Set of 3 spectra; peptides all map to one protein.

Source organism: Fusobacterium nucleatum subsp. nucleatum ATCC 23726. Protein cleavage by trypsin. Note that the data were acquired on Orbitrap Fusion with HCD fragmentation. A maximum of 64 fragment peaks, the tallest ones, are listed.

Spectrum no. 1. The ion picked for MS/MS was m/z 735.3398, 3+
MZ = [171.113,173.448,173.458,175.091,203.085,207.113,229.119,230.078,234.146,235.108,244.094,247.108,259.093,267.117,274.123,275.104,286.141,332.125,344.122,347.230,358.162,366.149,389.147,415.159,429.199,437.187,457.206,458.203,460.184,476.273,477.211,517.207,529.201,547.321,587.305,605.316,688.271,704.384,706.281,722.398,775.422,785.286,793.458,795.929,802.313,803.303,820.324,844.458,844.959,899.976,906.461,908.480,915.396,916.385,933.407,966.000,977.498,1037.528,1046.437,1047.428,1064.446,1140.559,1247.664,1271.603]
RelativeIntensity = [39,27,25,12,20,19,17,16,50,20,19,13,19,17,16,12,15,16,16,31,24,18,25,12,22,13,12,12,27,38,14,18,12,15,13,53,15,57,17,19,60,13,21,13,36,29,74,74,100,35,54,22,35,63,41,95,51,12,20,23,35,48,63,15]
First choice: QYGGAGGDNLMYAMAVEELSK (confident)
Fragment annotation: y2 234.146 | y3 347.230 | y4 476.273 | y5 605.316 | y6 704.384 | y7 775.422 | y8 906.461 | y9 977.498 | y10 1140.559 | y11 1271.603 | b5 477.211 | b8 706.281 | b9 820.324 | b10 933.407 | b11 1064.446 | y5-H2O 587.305 | b2-H2O 274.123 | b2-NH3 275.104 | b3-NH3 332.125 | b4-NH3 389.147 | b5-NH3 460.184 | b6-NH3 517.207 | b8-H2O 688.271 | b9-H2O 802.313 | b9-NH3 803.303 | b10-H2O 915.396 | b10-NH3 916.385 | b11-H2O 1046.437 | b11-NH3 1047.428 | int AV 171.113 | int AM-CO 175.091 | int AM 203.085 | int YA-CO 207.113 | int VE 229.119 | int DN 230.078 | int YA 235.108 | int EE 259.093 | int GGDN 344.122 | int VEE 358.162 | int MYA 366.149 | int AVEE 429.199 | int YAMA 437.187

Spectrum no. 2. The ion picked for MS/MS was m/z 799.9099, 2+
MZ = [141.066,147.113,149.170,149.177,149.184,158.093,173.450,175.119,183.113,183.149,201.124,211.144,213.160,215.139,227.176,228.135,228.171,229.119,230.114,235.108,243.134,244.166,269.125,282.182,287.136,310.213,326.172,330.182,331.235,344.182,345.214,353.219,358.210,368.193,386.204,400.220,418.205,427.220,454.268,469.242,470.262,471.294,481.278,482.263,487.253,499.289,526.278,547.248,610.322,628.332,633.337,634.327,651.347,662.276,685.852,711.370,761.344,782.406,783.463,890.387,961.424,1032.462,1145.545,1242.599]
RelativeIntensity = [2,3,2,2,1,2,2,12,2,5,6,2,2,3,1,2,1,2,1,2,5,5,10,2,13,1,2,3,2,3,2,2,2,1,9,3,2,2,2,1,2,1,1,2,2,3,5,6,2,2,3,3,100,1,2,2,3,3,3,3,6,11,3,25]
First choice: EVKPIAAEVDENER (fairly confident)
Fragment annotation: y1 175.119 | y3 418.205 | y4 547.248 | y5 662.276 | y6 761.344 | y7 890.387 | y8 961.424 | y9 1032.462 | y10 1145.545 | y11 1242.599 | y12²⁺ 685.852 | b2 229.119 | b4 454.268 | y1-NH3 158.093 | y2-NH3 287.136 | a2 201.124 | int PIA 282.182 | int PIAA 353.219 | int PIAAE 482.263

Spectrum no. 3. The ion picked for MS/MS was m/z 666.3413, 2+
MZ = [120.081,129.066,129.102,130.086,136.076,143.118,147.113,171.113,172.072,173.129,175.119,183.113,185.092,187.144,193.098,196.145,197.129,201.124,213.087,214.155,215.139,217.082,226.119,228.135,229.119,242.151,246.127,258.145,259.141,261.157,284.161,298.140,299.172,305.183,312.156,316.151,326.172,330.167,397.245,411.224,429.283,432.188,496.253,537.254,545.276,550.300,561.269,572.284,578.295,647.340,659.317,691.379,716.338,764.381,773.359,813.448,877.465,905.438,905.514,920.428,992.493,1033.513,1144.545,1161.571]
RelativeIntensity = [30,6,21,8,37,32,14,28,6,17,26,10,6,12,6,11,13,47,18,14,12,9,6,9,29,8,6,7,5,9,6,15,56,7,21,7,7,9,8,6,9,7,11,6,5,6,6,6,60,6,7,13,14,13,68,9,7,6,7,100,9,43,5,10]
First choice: AVQIFGGYGYTR (confident)
Fragment annotation: y1 175.119 | y4 496.253 | y5 659.317 | y6 716.338 | y7 773.359 | y8 920.428 | y9 1033.513 | y10 1161.571 | b2 171.113 | b3 299.172 | y2-NH3 259.141 | y10-NH3 1144.545 | y10-H2O²⁺ 572.284 | a2 143.118 | int QI-CO 214.155 | int VQ 228.135 | int QI 242.151 | imm F 120.081 | imm Y 136.076
Another precursor seems to contribute: DEPDIVQMAGMK/2 at m/z 667.31, with y1 147.113 | y5 537.254 | y7 764.381 | y8 877.465 | y9 992.493

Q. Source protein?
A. Acyl-CoA dehydrogenase, C-terminal domain protein (bcd2, D5RDU9).

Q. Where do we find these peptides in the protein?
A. EVKPIAAEVDENER (23-36), QYGGAGGDNLMYAMAVEELSK (58-78), AVQIFGGYGYTR (336-347).

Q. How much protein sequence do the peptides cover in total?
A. Out of 381 residues, 47; that is 12%.